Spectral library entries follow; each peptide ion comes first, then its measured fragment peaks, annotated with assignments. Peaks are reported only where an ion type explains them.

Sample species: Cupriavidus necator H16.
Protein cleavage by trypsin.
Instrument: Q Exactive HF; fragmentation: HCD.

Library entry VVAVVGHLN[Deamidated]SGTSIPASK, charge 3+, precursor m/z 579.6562
129.102 : 467 y(1)-H2O
130.086 : 219 y(1)-NH3
143.118 : 833 internal VA-CO
147.113 : 551 y(1)
169.097 : 448 internal PA
171.113 : 866 internal VA
171.149 : 10000 a(2)
195.088 : 524 internal GH
199.144 : 4895 b(2)
216.134 : 329 y(2)-H2O
234.145 : 1371 y(2)
256.129 : 698 internal PAS
270.181 : 1808 b(3)
294.156 : 621 internal VGH
305.182 : 294 y(3)
308.172 : 296 internal GHL
369.248 : 310 b(4)
384.224 : 517 y(4)-H2O
402.235 : 7173 y(4)
407.240 : 349 internal VGHL
515.320 : 240 y(5)
602.350 : 331 y(6)
606.814 : 841 y(12)²⁺
635.326 : 1434 y(13)²⁺
684.859 : 2098 y(14)²⁺
734.394 : 1272 y(15)²⁺
760.421 : 357 y(8)
760.906 : 647 y(16)-H2O²⁺
769.912 : 5054 y(16)²⁺
819.445 : 717 y(17)²⁺
847.453 : 880 y(9)
962.479 : 2283 y(10)
1075.563 : 1439 y(11)
1269.650 : 405 y(13)
Posterior probability: 99%

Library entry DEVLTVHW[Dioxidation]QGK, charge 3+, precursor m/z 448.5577
102.055 : 1763 immonium E
110.072 : 1877 immonium H
129.102 : 1570 y(1)-H2O
130.086 : 552 y(1)-NH3
147.113 : 771 y(1)
173.129 : 1399 internal TV-CO
183.113 : 629 internal TV-H2O
185.165 : 3704 internal VL-CO
187.144 : 1020 internal LT-CO
197.129 : 881 internal LT-H2O
201.123 : 804 internal TV
204.135 : 877 y(2)
209.139 : 529 internal VH-CO
213.160 : 2002 internal VL
215.139 : 1302 internal LT
217.082 : 10000 a(2)
237.135 : 780 internal VH
245.077 : 6089 b(2)
296.197 : 942 internal VLT-H2O
314.207 : 638 internal VLT
332.193 : 422 y(3)
344.164 : 2810 y(5)²⁺
356.135 : 597 internal HW[Dioxidation]
393.698 : 1886 y(6)²⁺
435.218 : 679 y(7)-H2O²⁺
444.222 : 4033 y(7)²⁺
491.759 : 823 y(8)-H2O²⁺
500.764 : 4438 y(8)²⁺
533.236 : 929 y(4)-NH3
541.293 : 596 y(9)-H2O²⁺
550.261 : 1571 y(4)
550.300 : 1560 y(9)²⁺
605.815 : 401 y(10)-H2O²⁺
687.321 : 5059 y(5)
786.389 : 2355 y(6)
887.436 : 3896 y(7)
1000.523 : 545 y(8)
Posterior probability: 90%

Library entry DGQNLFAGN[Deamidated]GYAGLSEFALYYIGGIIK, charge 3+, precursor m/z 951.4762
199.071 : 767 internal SE-H2O
217.082 : 1113 internal SE
219.113 : 715 internal FA
228.134 : 771 internal NL
249.160 : 572 internal LY-CO
260.197 : 1899 y(2)
277.155 : 561 internal LY
301.114 : 770 b(3)
327.133 : 496 internal YY
341.218 : 592 internal IGGI
364.150 : 1031 internal SEF
391.198 : 450 internal YIGG
398.130 : 650 b(4)-NH3
415.157 : 747 b(4)
430.302 : 2266 y(4)
435.187 : 670 internal SEFA
440.215 : 512 internal LYY
487.324 : 4714 y(5)
500.245 : 491 a(5)
511.215 : 1847 b(5)-NH3
528.241 : 2812 b(5)
600.408 : 3398 y(6)
658.279 : 1182 b(6)-NH3
675.310 : 1991 b(6)
729.321 : 1185 b(7)-NH3
746.347 : 1715 b(7)
763.471 : 6567 y(7)
803.368 : 560 b(8)
926.534 : 10000 y(8)
975.417 : 737 b(10)
1039.619 : 6099 y(9)
1110.656 : 4897 y(10)
1138.480 : 1191 b(11)
1192.496 : 506 b(12)-NH3
1209.516 : 1174 b(12)
1248.528 : 521 b(13)-H2O
1249.515 : 676 b(13)-NH3
1257.724 : 3291 y(11)
1266.539 : 2477 b(13)
1362.606 : 571 b(14)-NH3
1379.621 : 1155 b(14)
1386.768 : 1320 y(12)
1473.799 : 2747 y(13)
1578.683 : 510 b(16)-NH3
1595.699 : 928 b(16)
1643.903 : 846 y(15)
Posterior probability: 95%

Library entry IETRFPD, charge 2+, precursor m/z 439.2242
70.066 : 906 immonium P
84.045 : 101 immonium E-H2O
86.097 : 10000 immonium L/I
88.040 : 549 immonium D
102.055 : 276 immonium E
120.081 : 111 immonium F
215.139 : 2198 a(2)
231.098 : 714 y(2)
243.134 : 881 b(2)
258.156 : 172 internal TR
378.170 : 131 y(3)
387.197 : 183 internal ETR
405.225 : 126 internal TRF
500.282 : 237 b(4)
516.256 : 177 y(4)-H2O
534.267 : 349 y(4)
635.315 : 2507 y(5)
647.352 : 158 b(5)
746.345 : 215 y(6)-H2O
764.358 : 859 y(6)
Posterior probability: 98%